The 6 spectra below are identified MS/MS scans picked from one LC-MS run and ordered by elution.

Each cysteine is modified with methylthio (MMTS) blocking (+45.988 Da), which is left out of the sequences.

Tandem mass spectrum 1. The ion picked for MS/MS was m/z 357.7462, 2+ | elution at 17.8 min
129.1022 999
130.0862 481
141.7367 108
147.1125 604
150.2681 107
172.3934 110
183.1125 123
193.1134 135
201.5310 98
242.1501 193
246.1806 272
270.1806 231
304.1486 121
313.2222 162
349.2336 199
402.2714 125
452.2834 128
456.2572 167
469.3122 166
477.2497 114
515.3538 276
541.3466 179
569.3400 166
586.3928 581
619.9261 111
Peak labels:
147.11,y(1)
246.18,y(2)
402.27,y(4)
515.35,y(5)
586.39,y(6)
313.22,b(3)
469.31,b(5)
129.10,y(1)-H2O
130.09,y(1)-NH3
183.11,b(2)-NH3
452.28,b(5)-NH3
349.23,precursor-NH3(2+)
242.15,ALG internal
270.18,LGV internal
Possible sequences:
  KALGVVK (almost certain)

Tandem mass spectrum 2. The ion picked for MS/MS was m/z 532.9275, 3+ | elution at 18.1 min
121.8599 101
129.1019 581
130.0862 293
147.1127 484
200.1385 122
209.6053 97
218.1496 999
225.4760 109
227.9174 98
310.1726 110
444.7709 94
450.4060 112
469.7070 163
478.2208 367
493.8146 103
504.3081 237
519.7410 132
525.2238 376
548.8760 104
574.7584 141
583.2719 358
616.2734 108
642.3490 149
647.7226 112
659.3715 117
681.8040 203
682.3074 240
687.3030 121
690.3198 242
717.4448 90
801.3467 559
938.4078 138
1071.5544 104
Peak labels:
147.11,y(1)
218.15,y(2)
659.37,y(6)
616.27,b(6)
687.30,b(7)
801.35,b(8)
938.41,b(9)
469.71,b(9)(2+)
583.27,b(11)(2+)
690.32,b(13)(2+)
129.10,y(1)-H2O
130.09,y(1)-NH3
200.14,y(2)-H2O
642.35,y(6)-NH3
525.22,b(10)-NH3(2+)
574.76,b(11)-NH3(2+)
681.80,b(13)-NH3(2+)
682.31,b(13)-NH3(2+) iso1
Possible sequences:
  DRAGESANHQVVDAK (almost certain)

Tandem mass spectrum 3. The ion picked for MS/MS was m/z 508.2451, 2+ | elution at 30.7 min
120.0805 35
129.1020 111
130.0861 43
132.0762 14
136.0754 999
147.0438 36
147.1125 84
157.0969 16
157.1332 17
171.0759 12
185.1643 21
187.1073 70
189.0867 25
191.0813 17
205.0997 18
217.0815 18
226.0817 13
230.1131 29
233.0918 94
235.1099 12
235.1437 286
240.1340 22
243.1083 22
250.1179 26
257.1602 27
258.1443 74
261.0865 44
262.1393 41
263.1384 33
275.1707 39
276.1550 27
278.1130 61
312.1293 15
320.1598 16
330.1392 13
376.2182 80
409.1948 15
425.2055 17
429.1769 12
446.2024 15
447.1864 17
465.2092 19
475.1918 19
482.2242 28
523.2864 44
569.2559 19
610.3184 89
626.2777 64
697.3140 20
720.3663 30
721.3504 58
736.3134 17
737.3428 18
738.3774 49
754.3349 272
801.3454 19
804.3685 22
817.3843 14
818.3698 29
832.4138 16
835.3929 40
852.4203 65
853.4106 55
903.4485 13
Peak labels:
147.11,y(1)
275.17,y(2)
376.22,y(3)
523.29,y(4)
610.32,y(5)
738.38,y(6)
852.42,y(7)
278.11,b(2)
129.10,y(1)-H2O
130.09,y(1)-NH3
257.16,y(2)-H2O
258.14,y(2)-NH3
720.37,y(6)-H2O
721.35,y(6)-NH3
835.39,y(7)-NH3
261.09,b(2)-NH3
475.19,b(4)-H2O
250.12,a(2)
230.11,TQ internal
243.11,NQ internal
312.13,NQS-H2O internal
330.14,NQS internal
120.08,immonium F
136.08,immonium Y
Possible sequences:
  YNQSFTQK (almost certain)

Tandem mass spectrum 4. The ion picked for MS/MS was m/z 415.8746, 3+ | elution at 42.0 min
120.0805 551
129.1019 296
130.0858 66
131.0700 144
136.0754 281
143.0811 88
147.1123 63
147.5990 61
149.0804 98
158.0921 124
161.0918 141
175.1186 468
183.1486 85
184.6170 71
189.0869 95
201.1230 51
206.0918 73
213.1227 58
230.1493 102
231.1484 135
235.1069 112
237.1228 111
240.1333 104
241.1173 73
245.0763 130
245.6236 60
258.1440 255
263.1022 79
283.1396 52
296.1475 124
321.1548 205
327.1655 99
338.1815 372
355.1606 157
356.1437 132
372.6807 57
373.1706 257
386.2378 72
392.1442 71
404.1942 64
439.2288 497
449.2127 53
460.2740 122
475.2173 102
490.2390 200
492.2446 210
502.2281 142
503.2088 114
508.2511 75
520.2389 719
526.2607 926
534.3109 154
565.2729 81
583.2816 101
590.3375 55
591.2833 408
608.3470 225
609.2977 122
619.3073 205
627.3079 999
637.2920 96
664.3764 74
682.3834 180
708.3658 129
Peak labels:
175.12,y(1)
338.18,y(2)
439.23,y(3)
526.26,y(4)
627.31,y(5)
258.14,b(2)
373.17,b(3)
520.24,b(4)
619.31,b(5)
404.19,b(7)(2+)
158.09,y(1)-NH3
321.15,y(2)-NH3
508.25,y(4)-H2O
609.30,y(5)-H2O
708.37,y(6)-H2O
240.13,b(2)-H2O
241.12,b(2)-NH3
355.16,b(3)-H2O
356.14,b(3)-NH3
502.23,b(4)-H2O
503.21,b(4)-NH3
230.15,a(2)
492.24,a(4)
161.09,TS-CO internal
189.09,TS internal
201.12,VT internal
235.11,DF-CO internal
245.08,ED internal
263.10,DF internal
392.14,EDF internal
120.08,immonium F
136.08,immonium Y
Possible sequences:
  KEDFVTSTYR (almost certain)

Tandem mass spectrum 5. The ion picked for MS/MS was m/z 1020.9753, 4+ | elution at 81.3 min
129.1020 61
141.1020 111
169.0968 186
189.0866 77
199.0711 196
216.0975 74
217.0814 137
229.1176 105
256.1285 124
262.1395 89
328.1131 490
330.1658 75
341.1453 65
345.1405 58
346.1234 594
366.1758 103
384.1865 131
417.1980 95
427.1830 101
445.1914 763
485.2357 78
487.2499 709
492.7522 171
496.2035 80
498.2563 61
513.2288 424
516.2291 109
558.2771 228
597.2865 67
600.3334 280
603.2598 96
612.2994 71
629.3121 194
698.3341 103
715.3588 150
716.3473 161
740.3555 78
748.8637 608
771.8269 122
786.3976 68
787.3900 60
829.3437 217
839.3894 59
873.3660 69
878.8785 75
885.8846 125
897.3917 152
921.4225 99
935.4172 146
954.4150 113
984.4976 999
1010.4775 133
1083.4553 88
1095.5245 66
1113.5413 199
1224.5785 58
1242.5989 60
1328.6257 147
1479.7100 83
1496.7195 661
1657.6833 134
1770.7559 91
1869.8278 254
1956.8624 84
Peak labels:
262.14,y(2)
487.25,y(4)
600.33,y(5)
715.36,y(6)
786.40,y(7)
984.50,y(9)
492.75,y(9)(2+)
1113.54,y(10)
1328.63,y(12)
1496.72,y(14)
748.86,y(14)(2+)
217.08,b(2)
346.12,b(3)
445.19,b(4)
558.28,b(5)
629.31,b(6)
716.35,b(7)
129.10,y(1)-H2O
1095.52,y(10)-H2O
1224.58,y(11)-NH3
612.30,y(11)-H2O(2+)
740.36,y(14)-NH3(2+)
199.07,b(2)-H2O
328.11,b(3)-H2O
427.18,b(4)-H2O
698.33,b(7)-H2O
189.09,a(2)
417.20,a(4)
141.10,PA-CO internal
169.10,PA internal
216.10,SQ internal
229.12,EV internal
256.13,ASP internal
330.17,TEV internal
341.15,PQD internal
345.14,SQE internal
384.19,PASQ internal
498.26,PTADL internal
513.23,PASQE internal
597.29,PPTTAE internal
Possible sequences:
  DTEVIASPPTTAEQNDEKDTDDIVPASQEPTADLPQDK (highly likely)

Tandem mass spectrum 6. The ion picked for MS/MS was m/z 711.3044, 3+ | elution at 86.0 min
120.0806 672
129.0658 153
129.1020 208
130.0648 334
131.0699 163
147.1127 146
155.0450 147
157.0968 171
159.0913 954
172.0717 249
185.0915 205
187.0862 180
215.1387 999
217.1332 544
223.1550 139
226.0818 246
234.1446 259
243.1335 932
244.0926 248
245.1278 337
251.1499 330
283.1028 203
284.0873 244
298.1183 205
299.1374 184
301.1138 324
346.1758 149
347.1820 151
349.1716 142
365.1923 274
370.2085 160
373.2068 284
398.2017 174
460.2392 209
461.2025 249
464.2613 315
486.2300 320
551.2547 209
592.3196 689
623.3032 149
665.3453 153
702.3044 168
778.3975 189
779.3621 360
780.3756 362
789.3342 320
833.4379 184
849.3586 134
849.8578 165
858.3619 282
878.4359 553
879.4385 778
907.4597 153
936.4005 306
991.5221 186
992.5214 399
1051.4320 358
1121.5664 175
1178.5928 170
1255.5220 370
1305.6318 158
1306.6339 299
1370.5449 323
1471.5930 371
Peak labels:
147.11,y(1)
234.14,y(2)
349.17,y(3)
486.23,y(4)
702.30,y(6)
789.33,y(7)
936.40,y(8)
1051.43,y(9)
1255.52,y(11)
1370.54,y(12)
1471.59,y(13)
858.36,y(15)(2+)
243.13,b(2)
129.10,y(1)-H2O
299.14,y(5)-H2O(2+)
849.36,y(15)-H2O(2+)
215.14,a(2)
346.18,PFT internal
461.20,PFTD internal
120.08,immonium F
849.86,y(15)-H2O(2+) iso1
Possible sequences:
  IESSPFTDGFDFSSEHDSK (almost certain)

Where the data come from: The origin of the sample is Marchantia polymorpha. The sample was digested using trypsin. Instrument: Orbitrap Exploris 480, HCD.